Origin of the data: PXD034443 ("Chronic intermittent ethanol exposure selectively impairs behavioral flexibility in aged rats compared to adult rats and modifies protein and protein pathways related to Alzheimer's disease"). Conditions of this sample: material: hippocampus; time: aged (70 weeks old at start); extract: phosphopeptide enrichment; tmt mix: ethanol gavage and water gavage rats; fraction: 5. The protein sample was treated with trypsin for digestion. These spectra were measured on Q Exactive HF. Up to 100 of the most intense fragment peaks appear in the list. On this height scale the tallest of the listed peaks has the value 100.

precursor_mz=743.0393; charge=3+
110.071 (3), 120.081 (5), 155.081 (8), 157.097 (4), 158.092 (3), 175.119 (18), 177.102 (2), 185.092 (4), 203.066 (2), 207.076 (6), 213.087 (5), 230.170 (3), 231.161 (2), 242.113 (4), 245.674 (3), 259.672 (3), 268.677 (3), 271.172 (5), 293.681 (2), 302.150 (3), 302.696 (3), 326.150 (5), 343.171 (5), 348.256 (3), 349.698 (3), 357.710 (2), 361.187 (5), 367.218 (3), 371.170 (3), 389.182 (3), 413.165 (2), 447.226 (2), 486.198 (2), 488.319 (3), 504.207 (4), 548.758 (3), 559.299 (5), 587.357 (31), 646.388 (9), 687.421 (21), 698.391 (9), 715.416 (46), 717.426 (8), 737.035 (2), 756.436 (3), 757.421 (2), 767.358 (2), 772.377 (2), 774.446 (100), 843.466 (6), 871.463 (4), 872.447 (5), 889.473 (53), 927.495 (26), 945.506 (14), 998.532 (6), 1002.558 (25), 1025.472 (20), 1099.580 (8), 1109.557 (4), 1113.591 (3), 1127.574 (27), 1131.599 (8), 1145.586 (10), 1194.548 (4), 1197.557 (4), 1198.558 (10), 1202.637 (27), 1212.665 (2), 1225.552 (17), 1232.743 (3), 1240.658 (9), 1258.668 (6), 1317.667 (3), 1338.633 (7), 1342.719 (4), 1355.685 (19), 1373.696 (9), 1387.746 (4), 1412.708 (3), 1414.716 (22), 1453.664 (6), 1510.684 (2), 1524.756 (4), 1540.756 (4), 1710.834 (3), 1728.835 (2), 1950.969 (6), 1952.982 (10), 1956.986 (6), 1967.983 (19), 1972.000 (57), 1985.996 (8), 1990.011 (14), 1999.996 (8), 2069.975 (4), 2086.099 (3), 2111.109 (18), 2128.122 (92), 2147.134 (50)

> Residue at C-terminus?
It is arginine (R).

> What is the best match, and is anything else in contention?
[+304.2071]-RGS[+79.9663]QPDAELDGAGTSLLR
Estimated confidence: secure, 99%

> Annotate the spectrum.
{"y1-NH3": 158.092, "y1": 175.119, "int PD-CO": 185.092, "int PD": 213.087, "b1++": 231.161, "b2++": 259.672, "b3++": 343.171, "int PDAE": 413.165, "y4": 488.319, "b7++": 548.758, "b3-H3PO4": 587.357, "y6": 646.388, "b4-H3PO4": 715.416, "y7": 717.426, "precursor-H2O+++": 737.035, "y8-H2O": 756.436, "y8-NH3": 757.421, "y8": 774.446, "y9-H2O": 871.463, "y9-NH3": 872.447, "y9": 889.473, "b6-H3PO4": 927.495, "b7-H3PO4": 998.532, "y10": 1002.558, "b6": 1025.472, "y11-H2O": 1113.591, "b8-H3PO4": 1127.574, "y11": 1131.599, "a8": 1197.557, "y12": 1202.637, "b8": 1225.552, "b9-H3PO4": 1240.658, "y13": 1317.667, "b9": 1338.633, "b10-H3PO4": 1355.685, "b11-H3PO4": 1412.708, "y14": 1414.716, "b10": 1453.664, "b11": 1510.684, "y15-H2O": 1524.756, "b13-H3PO4": 1540.756, "b15-H3PO4": 1728.835}

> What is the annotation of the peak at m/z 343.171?
m/z 343.171 represents b3++, namely the first 3 residues (RGS), charge 2+.

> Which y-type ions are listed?
y1, y4, y6, y7, y8, y9, y10, y11, y12, y13 and y14.